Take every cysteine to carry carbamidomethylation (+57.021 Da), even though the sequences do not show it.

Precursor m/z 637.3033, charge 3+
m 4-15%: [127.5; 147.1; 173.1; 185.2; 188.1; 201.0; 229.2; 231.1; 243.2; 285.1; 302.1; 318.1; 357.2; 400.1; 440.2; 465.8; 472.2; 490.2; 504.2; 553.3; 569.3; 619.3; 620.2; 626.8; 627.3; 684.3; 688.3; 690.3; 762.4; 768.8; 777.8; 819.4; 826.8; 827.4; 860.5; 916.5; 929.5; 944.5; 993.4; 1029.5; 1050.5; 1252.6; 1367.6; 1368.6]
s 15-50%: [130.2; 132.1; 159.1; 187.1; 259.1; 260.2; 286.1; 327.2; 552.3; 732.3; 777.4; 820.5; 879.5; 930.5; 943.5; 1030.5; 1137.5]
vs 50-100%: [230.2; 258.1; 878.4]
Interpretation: AWVWDDSGDPTKYEIK
Confidence: confident
Precursor error: -0.7 ppm | Matched intensity: 47% | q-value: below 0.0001 | Source protein: Elongation factor G 2 (fusA2, Q10W80) | Location: 181-196 | Species: Trichodesmium erythraeum | Measured neutral mass: 1908.888 Da | Residues the ladder does not order: A1-W2, P10-K12, Y13-E14
Fragment ions: 147.1 y(1) +K | 260.2 y(2) +I | 552.3 y(4) +YE | 878.4 y(7) +PTK | 993.4 y(8) +D | 1050.5 y(9) +G | 1137.5 y(10) +S | 569.3 y(10)^2 | 1252.6 y(11) +D | 626.8 y(11)^2 | 1367.6 y(12) +D | 684.3 y(12)^2 | 777.4 y(13)^2 +W | 827.4 y(14)^2 +V | 258.1 b(2) +AW | 357.2 b(3) +V | 243.2 y(2)-NH3 | 860.5 y(7)-H2O | 230.2 a(2) | 159.1 immonium W | 879.5 y(7) M+1 | 1368.6 y(12) M+1

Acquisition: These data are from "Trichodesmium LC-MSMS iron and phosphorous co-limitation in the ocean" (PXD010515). Source organism: Trichodesmium erythraeum IMS101. Conditions of this sample: strain: IMS101. Digestion: trypsin. Instrument | Orbitrap Fusion. Fragment tolerance: 0.5 m/z.